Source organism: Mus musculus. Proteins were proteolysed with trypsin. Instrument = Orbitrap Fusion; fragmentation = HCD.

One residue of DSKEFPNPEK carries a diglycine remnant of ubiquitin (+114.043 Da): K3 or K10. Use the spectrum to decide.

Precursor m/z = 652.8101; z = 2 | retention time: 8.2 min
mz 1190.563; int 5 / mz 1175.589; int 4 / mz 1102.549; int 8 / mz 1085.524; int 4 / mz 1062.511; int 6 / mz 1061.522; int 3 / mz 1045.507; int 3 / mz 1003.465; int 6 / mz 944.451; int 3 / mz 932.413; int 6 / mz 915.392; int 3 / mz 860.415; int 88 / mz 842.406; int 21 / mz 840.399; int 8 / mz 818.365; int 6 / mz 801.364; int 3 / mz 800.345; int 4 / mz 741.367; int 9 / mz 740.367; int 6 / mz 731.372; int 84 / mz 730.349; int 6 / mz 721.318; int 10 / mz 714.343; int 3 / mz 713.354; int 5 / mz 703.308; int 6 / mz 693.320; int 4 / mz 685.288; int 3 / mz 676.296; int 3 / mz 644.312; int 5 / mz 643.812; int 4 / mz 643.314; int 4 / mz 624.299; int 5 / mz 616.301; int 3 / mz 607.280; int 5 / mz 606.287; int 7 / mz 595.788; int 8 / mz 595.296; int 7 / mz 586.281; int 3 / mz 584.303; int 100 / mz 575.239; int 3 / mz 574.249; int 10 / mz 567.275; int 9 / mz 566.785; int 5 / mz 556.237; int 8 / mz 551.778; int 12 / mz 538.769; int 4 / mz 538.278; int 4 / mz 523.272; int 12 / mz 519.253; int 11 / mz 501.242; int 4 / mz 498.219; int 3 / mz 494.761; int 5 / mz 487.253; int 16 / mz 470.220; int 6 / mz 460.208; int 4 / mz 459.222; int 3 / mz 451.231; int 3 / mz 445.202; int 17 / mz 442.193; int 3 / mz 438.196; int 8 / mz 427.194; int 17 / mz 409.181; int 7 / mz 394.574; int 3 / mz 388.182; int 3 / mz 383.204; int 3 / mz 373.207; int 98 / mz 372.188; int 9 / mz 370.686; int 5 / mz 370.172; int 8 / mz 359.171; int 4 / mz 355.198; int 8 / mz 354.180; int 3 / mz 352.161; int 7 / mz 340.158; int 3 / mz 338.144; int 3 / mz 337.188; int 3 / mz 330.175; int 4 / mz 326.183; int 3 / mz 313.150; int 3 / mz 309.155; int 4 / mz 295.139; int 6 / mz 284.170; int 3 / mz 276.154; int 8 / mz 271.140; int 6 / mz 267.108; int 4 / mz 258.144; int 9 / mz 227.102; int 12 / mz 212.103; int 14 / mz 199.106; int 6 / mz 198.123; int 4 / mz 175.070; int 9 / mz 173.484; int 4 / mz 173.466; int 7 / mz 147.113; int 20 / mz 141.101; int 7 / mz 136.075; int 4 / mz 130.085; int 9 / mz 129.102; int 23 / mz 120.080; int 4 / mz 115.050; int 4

Compatible with y3 at 373.207, y5 at 584.303 and y7 at 860.415: K3. Not compatible: K10. The residue carrying it is K3: DSK(gg)EFPNPEK.

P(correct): 99%
Explained peaks:
y5: 584.303
y3: 373.207
y7: 860.415
y6: 731.372
y1-H2O: 129.102
y7-H2O: 842.406
y1: 147.113
b3-H2O: 427.194
b3: 445.202
y4: 487.253
int. PN: 212.103
int. PE: 227.102
y8++: 551.778
int. K(gg)EF: 519.253
b5: 721.318
b4: 574.249
y5-NH3: 567.275
y2-H2O: 258.144
y1-NH3: 130.085
int. K(gg)E: 372.188
a2: 175.070
y3-H2O: 355.198
y2: 276.154
b4-H2O: 556.237
y8: 1102.549
int. PNPE: 438.196
y9++: 595.296
int. SK(gg)EF: 606.287
b5-H2O++: 352.161
b7: 932.413
y4-NH3: 470.220
b5-H2O: 703.308
b6: 818.365
int. PE-CO: 199.106
prec-H2O++ iso1: 644.312
y6-H2O: 713.354
int. SK(gg): 330.175
int. PNP: 309.155
int. FPN: 359.171
b6-H2O: 800.345
prec-H2O++: 643.812
a5: 693.320
Imm-F: 120.080
y8-NH3: 1085.524
int. K(gg)EF-H2O: 501.242
y6-NH3: 714.343
int. SK(gg)E: 459.222
int. K(gg)E-H2O: 354.180
b7-NH3: 915.392
y9-H2O++: 586.281